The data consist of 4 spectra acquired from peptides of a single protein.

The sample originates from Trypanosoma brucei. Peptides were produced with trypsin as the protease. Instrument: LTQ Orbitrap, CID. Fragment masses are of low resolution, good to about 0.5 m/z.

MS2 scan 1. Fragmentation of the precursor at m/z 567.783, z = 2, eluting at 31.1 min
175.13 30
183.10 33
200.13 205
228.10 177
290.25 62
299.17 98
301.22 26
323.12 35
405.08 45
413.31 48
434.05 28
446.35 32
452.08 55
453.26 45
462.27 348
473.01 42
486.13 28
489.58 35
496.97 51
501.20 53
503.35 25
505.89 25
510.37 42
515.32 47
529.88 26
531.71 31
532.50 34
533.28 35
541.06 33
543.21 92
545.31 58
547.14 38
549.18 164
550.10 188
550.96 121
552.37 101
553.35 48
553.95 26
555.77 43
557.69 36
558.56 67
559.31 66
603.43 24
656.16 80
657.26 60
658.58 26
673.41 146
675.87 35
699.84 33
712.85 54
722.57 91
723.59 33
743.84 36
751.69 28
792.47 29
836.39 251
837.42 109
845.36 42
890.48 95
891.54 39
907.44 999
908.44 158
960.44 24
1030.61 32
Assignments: {"175.13": "y(1)+", "290.25": "y(2)+", "462.27": "y(4)+", "722.57": "y(6)+", "836.39": "y(7)+", "907.44": "y(8)+", "228.10": "b(2)+", "299.17": "b(3)+", "413.31": "b(4)+", "673.41": "b(6)+", "845.36": "b(8)+", "960.44": "b(9)+", "890.48": "y(8)-NH3+", "543.21": "b(5)-NH3+", "200.13": "a(2)+", "723.59": "y(6)+ 13C", "837.42": "y(7)+ 13C", "891.54": "y(8)-NH3+ 13C", "908.44": "y(8)+ 13C"}
Putative peptide: NIANFLGDDR
How sure: 0.99

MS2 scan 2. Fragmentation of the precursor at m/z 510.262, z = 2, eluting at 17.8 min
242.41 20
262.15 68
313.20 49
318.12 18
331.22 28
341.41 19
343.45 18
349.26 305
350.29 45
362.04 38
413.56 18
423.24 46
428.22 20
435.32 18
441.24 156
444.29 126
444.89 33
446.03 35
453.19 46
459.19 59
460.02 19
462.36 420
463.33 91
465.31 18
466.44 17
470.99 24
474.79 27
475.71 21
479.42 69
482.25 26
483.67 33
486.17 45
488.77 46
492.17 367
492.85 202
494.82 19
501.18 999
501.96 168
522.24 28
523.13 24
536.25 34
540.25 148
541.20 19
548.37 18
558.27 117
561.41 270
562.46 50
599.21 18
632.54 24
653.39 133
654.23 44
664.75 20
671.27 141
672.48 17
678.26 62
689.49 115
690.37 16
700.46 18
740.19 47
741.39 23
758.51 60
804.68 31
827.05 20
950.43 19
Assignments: {"262.15": "y(2)+", "349.26": "y(3)+", "462.36": "y(4)+", "561.41": "y(5)+", "632.54": "y(6)+", "689.49": "y(7)+", "459.19": "b(6)+", "558.27": "b(7)+", "671.27": "b(8)+", "758.51": "b(9)+", "313.20": "b(4)-H2O+", "441.24": "b(6)-H2O+", "540.25": "b(7)-H2O+", "653.39": "b(8)-H2O+", "444.29": "y(4)-H2O+ or y(9)-H2O++", "501.18": "prec-H2O++", "350.29": "y(3)+ 13C", "460.02": "b(6)+ 13C", "463.33": "y(4)+ 13C", "541.20": "b(7)-H2O+ 13C", "562.46": "y(5)+ 13C", "654.23": "b(8)-H2O+ 13C", "690.37": "y(7)+ 13C"}
Putative peptide: GGTDGAVLSSR
How sure: 0.99

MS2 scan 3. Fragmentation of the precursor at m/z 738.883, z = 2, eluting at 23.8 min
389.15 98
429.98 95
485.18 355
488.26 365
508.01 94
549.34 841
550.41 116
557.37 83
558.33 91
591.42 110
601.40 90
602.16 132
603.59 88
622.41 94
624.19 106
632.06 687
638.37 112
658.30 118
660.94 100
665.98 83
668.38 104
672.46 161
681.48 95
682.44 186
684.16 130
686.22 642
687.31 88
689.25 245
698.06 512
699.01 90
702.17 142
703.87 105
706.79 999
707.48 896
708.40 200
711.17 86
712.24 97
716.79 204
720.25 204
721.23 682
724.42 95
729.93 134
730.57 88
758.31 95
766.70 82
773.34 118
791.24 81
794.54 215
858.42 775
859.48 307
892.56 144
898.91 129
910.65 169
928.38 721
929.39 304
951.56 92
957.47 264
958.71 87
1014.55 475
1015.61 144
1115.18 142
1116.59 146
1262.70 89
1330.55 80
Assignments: {"549.34": "y(5)+", "686.22": "y(6)+", "858.42": "y(8)+", "429.98": "y(8)++", "957.47": "y(9)+", "1014.55": "y(10)+", "508.01": "y(10)++", "558.33": "y(11)++", "1262.70": "y(12)+", "632.06": "y(12)++", "682.44": "y(13)++", "720.25": "b(7)+", "791.24": "b(8)+", "928.38": "b(9)+", "1330.55": "b(13)+", "668.38": "y(6)-H2O+", "601.40": "b(6)-H2O+", "773.34": "b(8)-H2O+", "591.42": "a(6)+", "729.93": "prec-H2O++", "550.41": "y(5)+ 13C", "687.31": "y(6)+ 13C", "859.48": "y(8)+ 13C", "929.39": "b(9)+ 13C", "1015.61": "y(10)+ 13C"}
Putative peptide: ITFTGVTAHPM(ox)SAK
How sure: 0.99

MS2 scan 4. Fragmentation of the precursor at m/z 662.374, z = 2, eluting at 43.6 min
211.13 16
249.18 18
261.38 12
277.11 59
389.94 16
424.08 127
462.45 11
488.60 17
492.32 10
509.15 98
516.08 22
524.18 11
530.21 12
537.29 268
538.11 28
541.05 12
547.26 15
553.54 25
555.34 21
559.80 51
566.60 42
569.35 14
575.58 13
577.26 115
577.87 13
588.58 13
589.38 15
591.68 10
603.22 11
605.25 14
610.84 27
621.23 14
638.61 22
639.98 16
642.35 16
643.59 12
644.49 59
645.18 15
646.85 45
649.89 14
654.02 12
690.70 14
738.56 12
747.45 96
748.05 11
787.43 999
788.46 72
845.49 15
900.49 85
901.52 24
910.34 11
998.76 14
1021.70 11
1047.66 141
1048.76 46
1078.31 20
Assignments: {"577.26": "y(5)+", "787.43": "y(7)+", "900.49": "y(8)+", "1047.66": "y(9)+", "277.11": "b(2)+", "424.08": "b(3)+", "537.29": "b(4)+", "747.45": "b(6)+", "509.15": "a(4)+", "538.11": "b(4)+ 13C", "788.46": "y(7)+ 13C", "901.52": "y(8)+ 13C", "1048.76": "y(9)+ 13C"}
Putative peptide: FEFLPIPSFVK
How sure: 0.99

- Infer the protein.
  Peptidase T, putative (Tb07.2F2.590, Q57VI4).

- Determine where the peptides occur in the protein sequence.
  ITFTGVTAHPMSAK (209-222), NIANFLGDDR (314-323), GGTDGAVLSSR (347-357), FEFLPIPSFVK (375-385).

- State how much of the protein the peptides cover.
  46 of 406 residues (11%).